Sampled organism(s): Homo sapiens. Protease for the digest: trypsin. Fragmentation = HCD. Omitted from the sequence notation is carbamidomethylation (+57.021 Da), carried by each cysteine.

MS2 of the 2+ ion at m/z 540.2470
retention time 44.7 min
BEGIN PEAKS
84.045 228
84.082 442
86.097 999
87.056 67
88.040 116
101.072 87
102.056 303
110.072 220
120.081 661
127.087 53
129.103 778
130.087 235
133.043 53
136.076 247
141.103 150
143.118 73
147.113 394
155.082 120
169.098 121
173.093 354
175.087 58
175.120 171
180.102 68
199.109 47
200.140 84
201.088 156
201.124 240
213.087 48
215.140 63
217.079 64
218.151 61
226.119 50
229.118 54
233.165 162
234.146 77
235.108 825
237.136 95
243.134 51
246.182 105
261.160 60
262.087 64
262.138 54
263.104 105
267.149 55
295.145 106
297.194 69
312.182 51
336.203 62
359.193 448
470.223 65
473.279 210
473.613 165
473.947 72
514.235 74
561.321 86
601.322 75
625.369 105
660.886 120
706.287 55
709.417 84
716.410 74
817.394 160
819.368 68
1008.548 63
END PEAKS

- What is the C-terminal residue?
  K (lysine).

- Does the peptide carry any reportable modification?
  Negative.

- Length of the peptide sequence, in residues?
  Length: 9 residues.

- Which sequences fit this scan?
  - DFSELEPDK 0.99

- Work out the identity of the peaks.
  imm(L/I) = 86.097, a2 = 235.108, y1-H2O = 129.103, imm(F) = 120.081, y3 = 359.193, imm(K-NH3) = 84.082, y1 = 147.113, imm(E) = 102.056, y1-NH3 = 130.087, imm(E-H2O) = 84.045, y7 = 817.394, a1 = 88.040, b2 = 263.104, y5 = 601.322, y4-H2O = 470.223, y2 = 262.138

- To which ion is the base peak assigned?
  The peak at m/z 86.097 is the ion imm(L/I), which here means the immonium ion of leucine or isoleucine.